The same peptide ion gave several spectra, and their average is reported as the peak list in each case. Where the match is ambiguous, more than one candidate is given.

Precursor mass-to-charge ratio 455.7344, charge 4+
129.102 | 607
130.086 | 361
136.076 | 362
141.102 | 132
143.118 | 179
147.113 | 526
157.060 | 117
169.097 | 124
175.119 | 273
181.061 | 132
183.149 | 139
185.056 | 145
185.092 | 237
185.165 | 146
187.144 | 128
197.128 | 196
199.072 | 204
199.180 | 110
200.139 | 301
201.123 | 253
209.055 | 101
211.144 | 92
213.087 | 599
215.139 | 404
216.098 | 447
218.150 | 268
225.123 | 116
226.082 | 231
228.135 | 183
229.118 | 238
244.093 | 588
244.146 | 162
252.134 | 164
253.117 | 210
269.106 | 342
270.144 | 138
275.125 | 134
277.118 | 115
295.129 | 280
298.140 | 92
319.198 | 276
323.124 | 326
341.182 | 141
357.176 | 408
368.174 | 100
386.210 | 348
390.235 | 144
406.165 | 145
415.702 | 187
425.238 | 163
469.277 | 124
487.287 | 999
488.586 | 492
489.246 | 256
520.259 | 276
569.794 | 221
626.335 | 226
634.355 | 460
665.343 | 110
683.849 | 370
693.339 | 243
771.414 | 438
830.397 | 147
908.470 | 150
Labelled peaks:
| m/z | ion |
|---|---|
| 147.113 | y1 +K |
| 218.150 | y2 +A |
| 319.198 | y3 +T |
| 390.235 | y4 +A |
| 487.287 | y5 +P |
| 244.146 | y5(2+) |
| 634.355 | y6 +F |
| 771.414 | y7 +H |
| 386.210 | y7(2+) |
| 908.470 | y8 +H |
| 520.259 | y9(2+) +M |
| 569.794 | y10(2+) +V |
| 626.335 | y11(2+) +L |
| 683.849 | y12(2+) +D |
| 488.586 | y13(3+) +P |
| 244.093 | b2 +NE |
| 357.176 | b3 +L |
| 129.102 | y1-18 |
| 130.086 | y1-17 |
| 200.139 | y2-18 |
| 201.123 | y2-17 |
| 469.277 | y5-18 |
| 226.082 | b2-18 |
| 216.098 | a2 |
| 141.102 | PA-28 internal |
| 169.097 | PA internal |
| 183.149 | LP-28 internal |
| 185.092 | PD-28 internal |
| 211.144 | LP internal |
| 213.087 | PD internal |
| 229.118 | DL internal |
| 252.134 | PAT-18 internal |
| 269.106 | MH internal |
| 270.144 | PAT internal |
| 275.125 | HH internal |
| 341.182 | PATA internal |
| 368.174 | VMH internal |
| 406.165 | MHH internal |
| 425.238 | PDLV internal |
| 693.339 | PDLVMH internal |
Best hit: NELPDLVMHHFPATAK - secure
PTMs: none
Formula: C82H126N22O23S
Calculated monoisotopic mass: 1818.9087 Da
Bonds covered: 14 of 15
Organism: Escherichia coli
Stretches of unproven order: N1-E2

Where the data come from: Sample species: Escherichia coli. Fragmentation: HCD.